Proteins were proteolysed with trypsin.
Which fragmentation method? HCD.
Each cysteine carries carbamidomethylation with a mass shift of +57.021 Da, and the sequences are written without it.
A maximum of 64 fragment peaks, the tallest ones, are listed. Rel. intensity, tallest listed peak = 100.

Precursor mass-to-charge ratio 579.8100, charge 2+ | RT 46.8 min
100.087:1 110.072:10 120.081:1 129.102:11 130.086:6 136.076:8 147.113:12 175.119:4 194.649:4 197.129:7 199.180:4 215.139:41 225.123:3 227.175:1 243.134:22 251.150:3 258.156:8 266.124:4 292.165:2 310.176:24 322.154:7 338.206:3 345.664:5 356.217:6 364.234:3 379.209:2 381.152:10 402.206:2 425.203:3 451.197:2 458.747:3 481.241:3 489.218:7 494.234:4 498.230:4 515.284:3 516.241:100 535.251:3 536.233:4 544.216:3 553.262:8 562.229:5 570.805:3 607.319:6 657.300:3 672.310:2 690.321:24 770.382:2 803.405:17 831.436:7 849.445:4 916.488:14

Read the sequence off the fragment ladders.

Converting the precursor at m/z 579.8100 (2+) to neutral mass gives 1157.605 Da.

y ladder, starting at 19.018 for water plus a proton, read from the C-terminus:
y1 147.113: +128.095 = K
y2 310.176: +163.063 = Y
y3 425.203: +115.027 = a gap consistent with D
y4 553.262: +128.059 = Q
y5 690.321: +137.059 = H
y6 803.405: +113.084 = L/I
y7 916.488: +113.083 = L/I
Intact peptide (MH+) less the final y ion: 242.12 = a gap, perhaps E + L/I, or K + N

b ions: N-terminus first, starting mass one proton (1.007):
b2 243.134: +242.127 = a gap, perhaps E + L/I, or K + N
b3 356.217: +113.083 = L/I
b 849.445: +493.228 = residues left unassigned
From: last b ion; to: whole peptide (MH+ - H2O); difference: 291.16 = a gap, perhaps K + Y

That gives <gap 242.127>LLHQ<gap 115.027>YK; these steps do not settle the rest. Leu and Ile weigh the same, so both are written L.

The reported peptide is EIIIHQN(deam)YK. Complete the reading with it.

EI weighs 242.127, for the gap of 242.127.
N(deam) weighs 115.027, for the gap of 115.027.
The peptide's calculated mass is 1157.608 Da.

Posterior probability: 99%
Ions assigned:
m/z 215.139: a2
m/z 690.321: y5
m/z 310.176: y2
m/z 243.134: b2
m/z 803.405: y6
m/z 916.488: y7
m/z 147.113: y1
m/z 129.102: y1-H2O
m/z 381.152: int. HQN(deam)
m/z 110.072: immonium H
m/z 136.076: immonium Y
m/z 553.262: y4
m/z 831.436: b7-H2O
m/z 130.086: y1-NH3
m/z 356.217: b3
m/z 345.664: y5^2
m/z 494.234: int. IHQN(deam)
m/z 849.445: b7
m/z 266.124: int. HQ
m/z 199.180: int. II-CO
m/z 536.233: y4-NH3
m/z 338.206: b3-H2O
m/z 458.747: y7^2
m/z 251.150: int. IH
m/z 425.203: y3
m/z 225.123: b2-H2O
m/z 570.805: p-H2O^2
m/z 535.251: y4-H2O
m/z 544.216: int. HQN(deam)Y
m/z 364.234: int. IIH
m/z 379.209: int. IHQ
m/z 292.165: y2-H2O
m/z 402.206: y6^2
m/z 227.175: int. II